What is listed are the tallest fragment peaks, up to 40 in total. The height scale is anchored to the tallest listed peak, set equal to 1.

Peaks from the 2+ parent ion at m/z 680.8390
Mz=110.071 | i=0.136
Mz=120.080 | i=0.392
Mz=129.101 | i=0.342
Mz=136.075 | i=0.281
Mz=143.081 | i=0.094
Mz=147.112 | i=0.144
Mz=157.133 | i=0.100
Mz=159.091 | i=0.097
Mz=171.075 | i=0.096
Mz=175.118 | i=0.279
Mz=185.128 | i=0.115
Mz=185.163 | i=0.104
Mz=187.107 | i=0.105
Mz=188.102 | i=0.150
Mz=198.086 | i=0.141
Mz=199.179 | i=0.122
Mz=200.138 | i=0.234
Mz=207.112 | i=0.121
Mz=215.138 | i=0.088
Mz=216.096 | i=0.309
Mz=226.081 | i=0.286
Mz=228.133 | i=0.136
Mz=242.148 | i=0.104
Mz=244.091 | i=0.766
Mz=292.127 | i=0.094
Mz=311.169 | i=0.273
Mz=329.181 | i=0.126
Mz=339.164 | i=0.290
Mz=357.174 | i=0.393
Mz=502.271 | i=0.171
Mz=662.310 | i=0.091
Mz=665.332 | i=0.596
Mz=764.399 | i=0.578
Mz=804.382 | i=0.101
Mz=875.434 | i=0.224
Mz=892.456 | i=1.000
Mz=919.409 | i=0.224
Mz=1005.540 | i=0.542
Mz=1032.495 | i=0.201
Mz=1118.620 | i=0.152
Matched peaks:
m/z 147.112: y1 +K
m/z 662.310: y5
m/z 804.382: y7 +AA
m/z 919.409: y8 +D
m/z 1032.495: y9 +I
m/z 216.096: b2 +NT
m/z 329.181: b3 +L
m/z 129.101: y1-H2O
m/z 198.086: b2-H2O
m/z 311.169: b3-H2O
m/z 188.102: a2
m/z 159.091: W immonium
Shortlist:
#1 NTLIDAAWEAEK | high
Mods: none
Molecular formula: C60H93N15O21
Calculated mass: 1359.6670 Da
Neutral mass: 1359.663 Da
Cleavage: one end was not made by the enzyme

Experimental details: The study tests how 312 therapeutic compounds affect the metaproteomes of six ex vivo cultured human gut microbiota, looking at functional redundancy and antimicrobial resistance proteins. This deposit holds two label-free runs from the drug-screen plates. Sample details: organism: human gut metagenome; material: feces (ex vivo cultured gut microbiota). Proteins were digested with trypsin. Spectra were acquired by HCD fragmentation; the instrument was Orbitrap Exploris 480.